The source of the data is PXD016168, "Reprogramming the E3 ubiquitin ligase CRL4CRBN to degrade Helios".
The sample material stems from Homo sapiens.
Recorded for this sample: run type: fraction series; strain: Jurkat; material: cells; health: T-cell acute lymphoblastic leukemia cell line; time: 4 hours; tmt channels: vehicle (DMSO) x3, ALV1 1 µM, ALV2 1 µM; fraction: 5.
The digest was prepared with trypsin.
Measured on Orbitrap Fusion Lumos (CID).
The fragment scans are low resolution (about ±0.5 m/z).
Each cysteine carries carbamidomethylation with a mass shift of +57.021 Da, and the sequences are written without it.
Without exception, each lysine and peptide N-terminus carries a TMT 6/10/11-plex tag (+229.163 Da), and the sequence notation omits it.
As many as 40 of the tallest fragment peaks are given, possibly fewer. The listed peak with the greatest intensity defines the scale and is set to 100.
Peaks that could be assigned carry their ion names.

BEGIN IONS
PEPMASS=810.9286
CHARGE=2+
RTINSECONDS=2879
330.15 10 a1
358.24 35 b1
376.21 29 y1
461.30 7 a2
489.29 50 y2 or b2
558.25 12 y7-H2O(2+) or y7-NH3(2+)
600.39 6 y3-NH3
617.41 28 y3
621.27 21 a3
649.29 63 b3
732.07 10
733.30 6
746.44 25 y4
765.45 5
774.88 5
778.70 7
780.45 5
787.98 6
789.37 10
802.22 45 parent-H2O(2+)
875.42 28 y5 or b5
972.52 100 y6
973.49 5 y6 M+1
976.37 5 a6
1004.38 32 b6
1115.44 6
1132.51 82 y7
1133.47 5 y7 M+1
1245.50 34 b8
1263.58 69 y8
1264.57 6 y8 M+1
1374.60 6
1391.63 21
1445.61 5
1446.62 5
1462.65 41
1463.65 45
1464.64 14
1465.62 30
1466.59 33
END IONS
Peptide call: QMCPEEQLK
P(correct): 99%
Also possible: none found
PTMs: only the fixed ones
Elemental formula: C63[13C]8H119N15[15N]2O21S2
Error: +0.6 ppm
Matched intensity: 73%
Bond coverage: 6 of 8
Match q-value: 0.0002
Precursor neutral mass: 1619.843 Da
Order not shown by the fragments: P4-E5, Q7-L8